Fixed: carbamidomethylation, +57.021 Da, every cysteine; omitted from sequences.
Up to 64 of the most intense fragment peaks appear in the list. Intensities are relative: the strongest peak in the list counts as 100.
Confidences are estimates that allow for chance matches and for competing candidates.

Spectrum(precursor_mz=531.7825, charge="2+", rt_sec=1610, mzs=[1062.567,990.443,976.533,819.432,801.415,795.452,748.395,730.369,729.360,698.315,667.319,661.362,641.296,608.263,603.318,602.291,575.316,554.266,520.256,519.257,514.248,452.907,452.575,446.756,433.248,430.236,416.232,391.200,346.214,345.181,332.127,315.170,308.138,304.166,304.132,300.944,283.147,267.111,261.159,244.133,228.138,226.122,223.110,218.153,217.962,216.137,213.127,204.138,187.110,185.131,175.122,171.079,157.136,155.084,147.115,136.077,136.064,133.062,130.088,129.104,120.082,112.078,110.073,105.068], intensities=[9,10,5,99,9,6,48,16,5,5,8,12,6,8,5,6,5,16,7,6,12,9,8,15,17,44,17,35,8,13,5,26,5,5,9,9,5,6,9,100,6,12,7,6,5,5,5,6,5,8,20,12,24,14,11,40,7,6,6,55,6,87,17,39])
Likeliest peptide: SK(+27.99)ASEVSGAAK
Probability: 60%
Alternative assignments: S(+27.99)KASEVSGAAK, 20%; (+27.99)-SKASEVSGAAK, 5%
Same sequence; the site is what is uncertain.
Neutral mass: 1061.550 Da
Peak assignments under the best match:
y1-H2O+: 129.104
y1-NH3+: 130.088
y1+: 147.115
a2+: 216.137
y2+: 218.153
b2-H2O+: 226.122
b2+: 244.133
b3+: 315.170
y4+: 346.214
y5+: 433.248
y7+: 661.362
y8+: 748.395
y9-H2O+: 801.415
y9+: 819.432

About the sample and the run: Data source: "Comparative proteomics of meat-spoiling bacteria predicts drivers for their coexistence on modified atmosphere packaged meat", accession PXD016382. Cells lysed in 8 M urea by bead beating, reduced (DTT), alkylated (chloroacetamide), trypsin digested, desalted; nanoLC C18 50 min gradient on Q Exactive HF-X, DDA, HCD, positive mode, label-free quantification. Sample conditions: material: bacterial cells; medium: meat simulation medium; time: exponential growth phase. Protein cleavage by trypsin. Fragmentation by HCD; spectra measured on Q Exactive HF-X.